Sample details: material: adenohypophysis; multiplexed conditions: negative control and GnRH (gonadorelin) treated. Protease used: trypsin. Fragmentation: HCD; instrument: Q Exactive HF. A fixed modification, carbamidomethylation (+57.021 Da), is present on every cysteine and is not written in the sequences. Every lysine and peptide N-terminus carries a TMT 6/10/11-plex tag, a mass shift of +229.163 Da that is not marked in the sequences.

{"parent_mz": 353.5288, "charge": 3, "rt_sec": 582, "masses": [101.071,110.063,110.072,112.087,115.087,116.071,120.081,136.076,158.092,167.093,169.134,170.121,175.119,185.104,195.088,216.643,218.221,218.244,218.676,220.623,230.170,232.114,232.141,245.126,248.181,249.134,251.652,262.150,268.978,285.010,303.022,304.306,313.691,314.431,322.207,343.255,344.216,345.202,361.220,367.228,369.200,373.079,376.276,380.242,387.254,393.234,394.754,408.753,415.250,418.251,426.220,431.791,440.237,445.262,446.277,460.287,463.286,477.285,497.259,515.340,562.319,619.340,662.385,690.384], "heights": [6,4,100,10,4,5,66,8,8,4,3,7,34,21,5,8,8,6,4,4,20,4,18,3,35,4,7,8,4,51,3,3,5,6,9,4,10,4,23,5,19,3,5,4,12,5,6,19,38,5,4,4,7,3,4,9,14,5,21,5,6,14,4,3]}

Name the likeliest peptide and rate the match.
GGAFGAHGR
Estimated confidence: secure, 99%

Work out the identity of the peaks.
175.119 y1+ | 232.141 y2+ | 369.200 y3+ | 185.104 y3++ | 440.237 y4+ | 220.623 y4++ | 497.259 y5+ | 249.134 y5++ | 344.216 b2+ | 415.250 b3+ | 562.319 b4+ | 619.340 b5+ | 690.384 b6+ | 158.092 y1-NH3+ | 387.254 a3+ | 662.385 a6+ | 167.093 int HG-CO | 195.088 int HG | 110.072 imm(H) | 112.087 imm(R-NH3) | 120.081 imm(F) | 230.170 whole tag

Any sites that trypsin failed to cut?
None.